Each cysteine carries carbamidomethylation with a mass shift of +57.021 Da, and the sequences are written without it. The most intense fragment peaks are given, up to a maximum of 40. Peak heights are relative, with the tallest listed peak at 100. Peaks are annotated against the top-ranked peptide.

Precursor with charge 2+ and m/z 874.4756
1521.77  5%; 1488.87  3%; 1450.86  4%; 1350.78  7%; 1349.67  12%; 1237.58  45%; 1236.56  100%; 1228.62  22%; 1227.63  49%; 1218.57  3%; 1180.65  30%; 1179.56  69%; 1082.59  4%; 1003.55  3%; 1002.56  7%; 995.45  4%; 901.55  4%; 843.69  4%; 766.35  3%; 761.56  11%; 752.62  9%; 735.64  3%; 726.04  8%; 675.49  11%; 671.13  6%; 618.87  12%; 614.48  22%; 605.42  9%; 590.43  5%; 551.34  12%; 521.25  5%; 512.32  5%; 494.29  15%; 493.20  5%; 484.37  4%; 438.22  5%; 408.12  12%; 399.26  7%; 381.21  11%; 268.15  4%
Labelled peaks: [(766.35, "y6"), (995.45, "y8"), (1082.59, "y9"), (1179.56, "y10"), (590.43, "y10(2+)"), (1236.56, "y11"), (618.87, "y11(2+)"), (1349.67, "y12"), (675.49, "y12(2+)"), (1450.86, "y13"), (726.04, "y13(2+)"), (1521.77, "y14"), (761.56, "y14(2+)"), (399.26, "b4"), (512.32, "b5"), (1488.87, "b14"), (1218.57, "y11-H2O"), (752.62, "y14-H2O(2+)"), (381.21, "b4-H2O"), (494.29, "b5-H2O"), (551.34, "b6-H2O"), (484.37, "a5"), (1180.65, "y10 13C"), (1237.58, "y11 13C"), (1350.78, "y12 13C")]
Best match: IIATIGPSTQDYEVLK
Match confidence: confident, 99%
Modifications: none
Chemical formula: C79H130N18O26
Theoretical neutral mass: 1746.9404 Da
Share of listed intensity explained: 71%
Bonds covered: 9 of 15
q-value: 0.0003
From protein: Pyruvate kinase (pyk, Q601E7)
Protein positions: 14-29
Stretches of unproven order: T9-Q10, D11-V14, L15-K16

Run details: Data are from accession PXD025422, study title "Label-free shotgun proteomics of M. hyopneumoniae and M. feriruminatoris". Species listed for the study: Mesomycoplasma hyopneumoniae 232 and Mycoplasma feriruminatoris. The proteins underwent trypsin digestion. The instrument in this experiment was LTQ Orbitrap Velos; ions were fragmented by CID. MS2 resolution: low (0.5 m/z tolerance).